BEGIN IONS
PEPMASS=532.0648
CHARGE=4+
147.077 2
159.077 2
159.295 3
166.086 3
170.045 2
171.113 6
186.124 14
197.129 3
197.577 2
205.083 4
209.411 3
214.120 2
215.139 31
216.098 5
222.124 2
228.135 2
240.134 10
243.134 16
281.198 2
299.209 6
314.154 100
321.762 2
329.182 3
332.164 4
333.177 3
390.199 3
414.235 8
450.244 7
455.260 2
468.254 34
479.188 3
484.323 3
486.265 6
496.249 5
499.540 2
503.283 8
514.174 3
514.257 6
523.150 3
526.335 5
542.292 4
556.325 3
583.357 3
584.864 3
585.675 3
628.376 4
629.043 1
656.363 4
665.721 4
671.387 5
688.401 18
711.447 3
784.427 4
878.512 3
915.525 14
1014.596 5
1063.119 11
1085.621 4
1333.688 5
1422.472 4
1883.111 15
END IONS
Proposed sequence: LEKGLDGAKKAVGGLGKLGKDA
Confidence: confident
Chemical formula: C93H165N27O29
Error: +1.6 ppm
Matched intensity: 39%
Bonds covered: 13 of 21
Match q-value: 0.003
Source protein: Dermcidin (DCD, P81605)
Position in protein: 66-87
Measured neutral mass: 2124.230 Da
Order not shown by the fragments: G4-D6, G7-A8, G13-L15, G16-K17, D21-A22
Labelled peaks: y2 at 205.08, internal VGG at 214.12, a2 at 215.14, internal AVG at 228.14, b2 at 243.13, internal KGL at 299.21, y3 at 333.18, y4 at 390.20, internal KGLD at 414.24, y5 at 503.28, b11++ at 556.33, y19+++ at 585.68, y20+++ at 628.38, b6 at 656.36, y21+++ at 671.39, y7 at 688.40, b8 at 784.43, y10 at 915.53, y11 at 1014.60, precursor++ at 1063.12, y12 at 1085.62, y20 at 1883.11

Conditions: The biological source of the sample is Homo sapiens. Experimental condition: material: leukemic blasts; clinical group: acute myeloid leukemia; extract: MHC class I peptides. Keep in mind that nobody digested this sample with a protease before measuring it. Mass spectrometer: Q Exactive HF.